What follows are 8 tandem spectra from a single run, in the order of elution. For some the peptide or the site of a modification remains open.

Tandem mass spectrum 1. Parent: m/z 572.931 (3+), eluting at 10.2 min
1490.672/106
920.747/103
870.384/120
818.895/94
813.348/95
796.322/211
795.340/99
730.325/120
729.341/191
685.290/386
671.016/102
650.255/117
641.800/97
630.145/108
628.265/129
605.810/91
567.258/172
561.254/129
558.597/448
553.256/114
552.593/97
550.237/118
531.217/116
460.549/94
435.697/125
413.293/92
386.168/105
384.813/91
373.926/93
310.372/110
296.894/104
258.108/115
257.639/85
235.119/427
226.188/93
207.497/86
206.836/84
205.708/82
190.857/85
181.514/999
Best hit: unknown

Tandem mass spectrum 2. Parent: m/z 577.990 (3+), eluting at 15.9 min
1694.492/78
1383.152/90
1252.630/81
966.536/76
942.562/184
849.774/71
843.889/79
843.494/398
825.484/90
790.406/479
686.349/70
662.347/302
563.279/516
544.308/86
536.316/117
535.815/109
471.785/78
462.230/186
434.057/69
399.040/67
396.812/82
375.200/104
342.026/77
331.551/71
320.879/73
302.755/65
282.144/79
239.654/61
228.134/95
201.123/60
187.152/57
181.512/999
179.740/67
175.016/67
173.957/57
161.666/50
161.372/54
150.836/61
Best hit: none found

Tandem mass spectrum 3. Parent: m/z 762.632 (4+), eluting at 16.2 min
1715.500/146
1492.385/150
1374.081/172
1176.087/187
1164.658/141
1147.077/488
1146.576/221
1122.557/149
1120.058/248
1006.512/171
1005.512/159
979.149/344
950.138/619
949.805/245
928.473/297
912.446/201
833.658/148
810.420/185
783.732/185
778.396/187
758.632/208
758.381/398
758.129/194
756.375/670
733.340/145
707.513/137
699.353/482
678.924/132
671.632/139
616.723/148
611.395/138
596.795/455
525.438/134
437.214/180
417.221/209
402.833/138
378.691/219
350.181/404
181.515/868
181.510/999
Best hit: LSLDLMHPSQPGKPQPEPGPGQGPGQGQGR
ID confidence: 90%
Modifications: none
Calculated monoisotopic mass: 3046.5043 Da
Bonds covered: 8 of 29
Protein's organism: Chlamydomonas reinhardtii
Annotated peaks: 350.181 is y7++, 378.691 is y8++, 417.221 is y4+, 437.214 is int PGPGQ, 596.795 is y13++, 699.353 is y7+, 756.375 is y8+, 758.129 is parent-H2O++++, 758.381 is parent-NH3++++, 758.632 is parent-NH3++++ iso1, 783.732 is b23+++, 810.420 is b7+, 928.473 is b17++, 949.805 is y28+++, 950.138 is y28+++ iso1, 1005.512 is b19++, 1122.557 is b10+, 1146.576 is b22++, 1147.077 is b22++ iso1

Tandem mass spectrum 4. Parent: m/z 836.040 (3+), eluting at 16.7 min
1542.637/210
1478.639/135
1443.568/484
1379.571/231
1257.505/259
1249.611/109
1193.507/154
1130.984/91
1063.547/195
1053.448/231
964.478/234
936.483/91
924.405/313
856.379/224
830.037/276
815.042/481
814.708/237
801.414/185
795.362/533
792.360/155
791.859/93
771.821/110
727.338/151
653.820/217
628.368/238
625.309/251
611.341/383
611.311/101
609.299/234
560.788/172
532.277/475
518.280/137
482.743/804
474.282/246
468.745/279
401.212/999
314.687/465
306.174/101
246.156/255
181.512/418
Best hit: unassigned

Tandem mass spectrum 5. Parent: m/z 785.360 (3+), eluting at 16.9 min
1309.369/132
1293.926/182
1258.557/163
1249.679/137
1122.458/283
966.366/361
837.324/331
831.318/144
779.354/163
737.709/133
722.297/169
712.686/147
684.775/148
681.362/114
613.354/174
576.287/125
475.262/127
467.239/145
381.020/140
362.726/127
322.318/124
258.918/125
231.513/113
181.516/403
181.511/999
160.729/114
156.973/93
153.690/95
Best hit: LKEELGLGDNYGVEDSSDEER
ID confidence: 90%
Modifications: none
Calculated monoisotopic mass: 2353.0557 Da
Bonds covered: 5 of 20
Protein's organism: Chlamydomonas reinhardtii
Annotated peaks: 613.354 is b5+, 722.297 is y6+, 779.354 is parent-H2O+++, 837.324 is y7+, 966.366 is y8+, 1122.458 is y10+

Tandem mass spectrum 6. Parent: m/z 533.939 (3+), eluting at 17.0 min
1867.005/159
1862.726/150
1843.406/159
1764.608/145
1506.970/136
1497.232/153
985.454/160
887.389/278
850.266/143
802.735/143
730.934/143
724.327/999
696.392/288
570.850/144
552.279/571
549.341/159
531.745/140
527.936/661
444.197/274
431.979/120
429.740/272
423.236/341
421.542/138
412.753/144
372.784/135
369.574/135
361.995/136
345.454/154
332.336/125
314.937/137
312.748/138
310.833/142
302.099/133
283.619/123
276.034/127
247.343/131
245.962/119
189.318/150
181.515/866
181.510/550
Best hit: QLKLTEYGDEFTR
ID confidence: 85%
Modifications: none
Calculated monoisotopic mass: 1598.7940 Da
Bonds covered: 4 of 12
Protein's organism: Chlamydomonas reinhardtii
Annotated peaks: 302.099 is int GDE, 423.236 is y3+, 429.740 is b7-H2O++, 444.197 is y7++, 527.936 is parent-H2O+++, 552.279 is y4+, 696.392 is b6-NH3+, 724.327 is y6+, 887.389 is y7+

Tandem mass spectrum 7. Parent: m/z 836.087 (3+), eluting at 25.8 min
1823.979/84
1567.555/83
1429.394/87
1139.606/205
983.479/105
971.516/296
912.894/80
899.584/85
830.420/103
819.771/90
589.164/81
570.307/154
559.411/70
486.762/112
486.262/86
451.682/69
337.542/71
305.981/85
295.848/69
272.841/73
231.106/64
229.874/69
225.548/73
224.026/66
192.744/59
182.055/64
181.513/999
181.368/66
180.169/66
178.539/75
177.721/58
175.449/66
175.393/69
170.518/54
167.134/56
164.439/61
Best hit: TGSVAEGPGGVAAAANGPAPEALSELGR
ID confidence: 60%
Annotated peaks: 486.262 is y9++, 570.307 is y11++, 830.420 is parent-NH3+++, 971.516 is y9+, 983.479 is b12+, 1139.606 is y11+

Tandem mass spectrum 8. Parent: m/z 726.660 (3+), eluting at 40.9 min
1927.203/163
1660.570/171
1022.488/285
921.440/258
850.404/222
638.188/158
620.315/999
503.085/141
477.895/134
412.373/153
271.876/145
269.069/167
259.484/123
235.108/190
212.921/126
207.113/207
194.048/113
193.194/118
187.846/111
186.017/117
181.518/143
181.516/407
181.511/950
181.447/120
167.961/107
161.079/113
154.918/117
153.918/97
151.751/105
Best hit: YAEAFYTYFTATEPNAYR
ID confidence: 90%
Modifications: none
Calculated monoisotopic mass: 2176.9742 Da
Bonds covered: 5 of 17
Protein's organism: Chlamydomonas reinhardtii
Annotated peaks: 161.079 is y2-NH3++, 207.113 is a2+, 235.108 is b2+, 620.315 is y5+, 850.404 is y7+, 921.440 is y8+, 1022.488 is y9+

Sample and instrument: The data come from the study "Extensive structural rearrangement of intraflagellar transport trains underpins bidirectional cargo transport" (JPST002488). Species: Chlamydomonas reinhardtii. Conditions of this sample: strain: CC-4422 (dhc1b-3, mt+); genotype: dhc1b-3 temperature-sensitive dynein-2 heavy chain mutant; material: cilia; treatment: 34 °C for 10 hours, in situ DSSO cross-linking; medium: Tris-acetate-phosphate (TAP); extract: DSSO cross-linked peptides, size exclusion chromatography fraction; fraction: SEC A2. Digestion protease: trypsin. Note that the instrument was Orbitrap Eclipse.